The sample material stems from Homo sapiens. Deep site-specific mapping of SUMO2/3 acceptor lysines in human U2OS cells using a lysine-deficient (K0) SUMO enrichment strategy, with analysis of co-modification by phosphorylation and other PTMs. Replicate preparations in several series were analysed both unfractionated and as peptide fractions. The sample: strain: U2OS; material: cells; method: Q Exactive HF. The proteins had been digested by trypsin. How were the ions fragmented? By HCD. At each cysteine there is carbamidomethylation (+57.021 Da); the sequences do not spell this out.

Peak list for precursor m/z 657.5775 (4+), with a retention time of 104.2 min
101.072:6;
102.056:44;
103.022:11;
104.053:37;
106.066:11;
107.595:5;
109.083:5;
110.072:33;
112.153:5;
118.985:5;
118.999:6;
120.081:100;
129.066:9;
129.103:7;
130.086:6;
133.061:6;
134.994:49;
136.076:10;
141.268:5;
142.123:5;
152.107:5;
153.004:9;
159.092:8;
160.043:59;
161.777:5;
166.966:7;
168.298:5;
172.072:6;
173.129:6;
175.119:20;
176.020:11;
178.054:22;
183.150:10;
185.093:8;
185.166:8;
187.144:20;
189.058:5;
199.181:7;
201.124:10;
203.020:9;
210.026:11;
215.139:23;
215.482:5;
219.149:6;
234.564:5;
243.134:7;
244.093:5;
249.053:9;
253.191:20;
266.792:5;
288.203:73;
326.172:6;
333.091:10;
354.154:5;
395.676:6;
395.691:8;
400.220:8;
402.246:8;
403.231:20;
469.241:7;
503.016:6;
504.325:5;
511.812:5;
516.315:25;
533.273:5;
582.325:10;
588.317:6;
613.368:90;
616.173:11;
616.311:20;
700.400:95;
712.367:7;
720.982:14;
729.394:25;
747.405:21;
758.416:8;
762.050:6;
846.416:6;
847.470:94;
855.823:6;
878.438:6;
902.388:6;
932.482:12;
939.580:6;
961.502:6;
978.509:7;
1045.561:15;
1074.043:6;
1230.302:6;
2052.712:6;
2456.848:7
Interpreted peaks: 175.119 [y1], 288.203 [y2], 403.231 [y3], 516.315 [y4], 613.368 [y5], 700.400 [y6], 847.470 [y7], 978.509 [y8], 215.139 [b2], 400.220 [b4], 747.405 [b7], 616.311 [b6-H2O], 729.394 [b7-H2O], 187.144 [a2], 173.129 [int(SI-CO)], 185.093 [int(SP)], 201.124 [int(SI)], 243.134 [int(IE)], 244.093 [int(EN)], 326.172 [int(PLD)], 102.056 [imm(E)], 104.053 [imm(M)], 120.081 [imm(F)]
Call: ITNAFSIIETENSNNMFSPLDLR isolated at M+1 (80%); or anything else (20%)
Precursor neutral mass: 2626.281 Da (M+1 peak)